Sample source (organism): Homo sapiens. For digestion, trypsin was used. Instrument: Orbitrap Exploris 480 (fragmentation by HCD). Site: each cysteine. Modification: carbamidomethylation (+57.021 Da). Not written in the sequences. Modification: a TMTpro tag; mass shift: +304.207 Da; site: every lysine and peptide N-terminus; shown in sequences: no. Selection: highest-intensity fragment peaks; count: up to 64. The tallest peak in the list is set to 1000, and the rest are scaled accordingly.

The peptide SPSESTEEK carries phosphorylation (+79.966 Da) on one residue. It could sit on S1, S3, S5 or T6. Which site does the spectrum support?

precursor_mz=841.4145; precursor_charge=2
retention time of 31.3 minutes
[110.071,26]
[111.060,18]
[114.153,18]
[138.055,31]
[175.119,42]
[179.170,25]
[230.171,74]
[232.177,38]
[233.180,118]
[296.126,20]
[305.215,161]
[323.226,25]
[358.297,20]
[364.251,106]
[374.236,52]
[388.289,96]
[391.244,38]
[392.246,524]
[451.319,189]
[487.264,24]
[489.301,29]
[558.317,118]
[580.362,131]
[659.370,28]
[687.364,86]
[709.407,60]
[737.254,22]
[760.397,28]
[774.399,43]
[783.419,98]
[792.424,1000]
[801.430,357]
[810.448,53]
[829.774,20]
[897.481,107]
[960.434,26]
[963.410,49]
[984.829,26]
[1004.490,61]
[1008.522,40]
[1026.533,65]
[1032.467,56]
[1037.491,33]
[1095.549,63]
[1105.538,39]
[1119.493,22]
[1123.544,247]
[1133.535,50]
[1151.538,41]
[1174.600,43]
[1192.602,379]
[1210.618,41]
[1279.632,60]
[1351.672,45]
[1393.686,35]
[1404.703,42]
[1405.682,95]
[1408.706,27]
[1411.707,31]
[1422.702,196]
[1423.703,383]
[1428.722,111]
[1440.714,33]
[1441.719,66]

b1 at 392.246 and b2 at 489.301 can be matched with the modification on S3, but not with it on S1. On the basis of y5 at 897.481 and y6 at 1026.533, the site that fits is S3, not S5. ion(s): y4 at 810.448, y5 at 897.481 and y6 at 1026.533 | fits: S3 | does not fit: T6. The modified residue is S3: SPS[Phospho]ESTEEK.

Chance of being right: 99%
Fragment assignments:
305.22,tag ion
364.25,a1
392.25,b1
451.32,y1
489.30,b2
558.32,b3-H3PO4
580.36,y2
687.36,b4-H3PO4
709.41,y3
774.40,b5-H3PO4
792.42,p-H3PO4^2
810.45,y4
897.48,y5
1004.49,b7-H3PO4
1008.52,y6-H2O
1026.53,y6
1095.55,y7-H3PO4
1133.54,b8-H3PO4
1192.60,y8-H3PO4